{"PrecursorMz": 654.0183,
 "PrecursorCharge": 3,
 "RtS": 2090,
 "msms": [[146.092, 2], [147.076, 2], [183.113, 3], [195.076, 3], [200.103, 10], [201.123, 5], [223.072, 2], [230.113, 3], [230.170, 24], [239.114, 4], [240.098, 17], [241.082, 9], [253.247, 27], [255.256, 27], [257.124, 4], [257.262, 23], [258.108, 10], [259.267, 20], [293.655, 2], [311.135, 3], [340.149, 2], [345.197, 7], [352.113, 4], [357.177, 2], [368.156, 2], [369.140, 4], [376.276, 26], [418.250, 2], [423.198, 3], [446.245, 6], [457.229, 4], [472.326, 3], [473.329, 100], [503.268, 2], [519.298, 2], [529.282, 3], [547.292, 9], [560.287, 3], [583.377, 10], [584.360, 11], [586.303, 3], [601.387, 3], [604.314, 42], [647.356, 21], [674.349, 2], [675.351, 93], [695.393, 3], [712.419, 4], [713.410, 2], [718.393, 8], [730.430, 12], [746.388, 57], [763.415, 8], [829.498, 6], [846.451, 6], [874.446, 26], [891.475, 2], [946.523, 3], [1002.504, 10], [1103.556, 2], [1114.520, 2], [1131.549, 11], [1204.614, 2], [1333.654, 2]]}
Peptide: [TMT6plex]-DTTGAAQQEVEQPK[TMT6plex], probability 99%
Modified residues: a TMT 6/10/11-plex tag on the N-terminus and a TMT 6/10/11-plex tag on K14; Chemical formula: C77[13C]8H140N20[15N]2O30; Share of listed intensity explained: 75%; Order not fixed by the main ion series: none
Peak labels: y1 = 376.276, y2 = 473.329, y3 = 601.387, y4 = 730.430, y5 = 829.498, b1 = 345.197, b2 = 446.245, b3 = 547.292, b4 = 604.314, b5 = 675.351, b6 = 746.388, b7 = 874.446, b8 = 1002.504, b9 = 1131.549, y3-H2O = 583.377, y3-NH3 = 584.360, y4-H2O = 712.419, y4-NH3 = 713.410, b3-H2O = 529.282, b4-H2O = 586.303, b9-NH3 = 1114.520, a2 = 418.250, a3 = 519.298, a5 = 647.356, a6 = 718.393, a7 = 846.451, a9 = 1103.556, int(AQ) = 200.103, int(TGA) = 230.113, int(QE-H2O) = 240.098, int(QQ) = 257.124, int(QE) = 258.108, int(QEV) = 357.177, whole tag = 230.170

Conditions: Organism(s): Lathyrus oleraceus subsp. oleraceus. Recorded for this sample: material: seed protein isolate. Peptides were produced with trypsin as the protease. Instrument for these spectra: Q Exactive.